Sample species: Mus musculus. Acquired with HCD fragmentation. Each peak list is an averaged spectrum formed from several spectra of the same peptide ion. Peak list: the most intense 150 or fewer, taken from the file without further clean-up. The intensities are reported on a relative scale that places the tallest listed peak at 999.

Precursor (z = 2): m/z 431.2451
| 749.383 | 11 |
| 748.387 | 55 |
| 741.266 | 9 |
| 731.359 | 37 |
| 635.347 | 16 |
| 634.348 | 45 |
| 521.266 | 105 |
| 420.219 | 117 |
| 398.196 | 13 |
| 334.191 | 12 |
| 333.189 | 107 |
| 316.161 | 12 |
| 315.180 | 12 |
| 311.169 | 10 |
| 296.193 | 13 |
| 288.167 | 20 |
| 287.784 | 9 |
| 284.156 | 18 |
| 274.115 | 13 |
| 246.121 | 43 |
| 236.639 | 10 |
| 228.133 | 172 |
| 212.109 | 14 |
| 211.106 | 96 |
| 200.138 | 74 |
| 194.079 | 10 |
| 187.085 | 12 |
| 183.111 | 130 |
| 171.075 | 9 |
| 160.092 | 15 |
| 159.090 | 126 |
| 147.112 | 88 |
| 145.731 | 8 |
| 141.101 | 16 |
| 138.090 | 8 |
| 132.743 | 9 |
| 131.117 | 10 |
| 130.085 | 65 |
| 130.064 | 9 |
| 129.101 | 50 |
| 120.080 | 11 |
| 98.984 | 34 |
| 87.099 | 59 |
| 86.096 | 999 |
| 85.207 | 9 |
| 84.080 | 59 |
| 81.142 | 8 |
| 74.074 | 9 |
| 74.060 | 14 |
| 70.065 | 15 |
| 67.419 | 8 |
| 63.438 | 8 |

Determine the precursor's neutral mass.
From (m/z − 1.00728) × 2 we get 860.476 Da.

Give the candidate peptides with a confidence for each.
LNLTSWK
Confidence: 0.99

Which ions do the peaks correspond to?
* 74.060 = immonium T
* 84.080 = immonium K-NH3
* 86.096 = immonium L/I
* 87.099 = immonium L/I M+1
* 129.101 = y1-H2O
* 130.085 = y1-NH3
* 147.112 = y1
* 159.090 = immonium W
* 160.092 = immonium W M+1
* 200.138 = a2
* 211.106 = b2-NH3
* 212.109 = b2-NH3 M+1
* 228.133 = b2
* 246.121 = internal SW-CO
* 274.115 = internal SW
* 315.180 = y2-H2O
* 316.161 = y2-NH3
* 333.189 = y2
* 334.191 = y2 M+1
* 420.219 = y3
* 521.266 = y4
* 634.348 = y5
* 635.347 = y5 M+1
* 731.359 = y6-NH3
* 748.387 = y6
* 749.383 = y6 M+1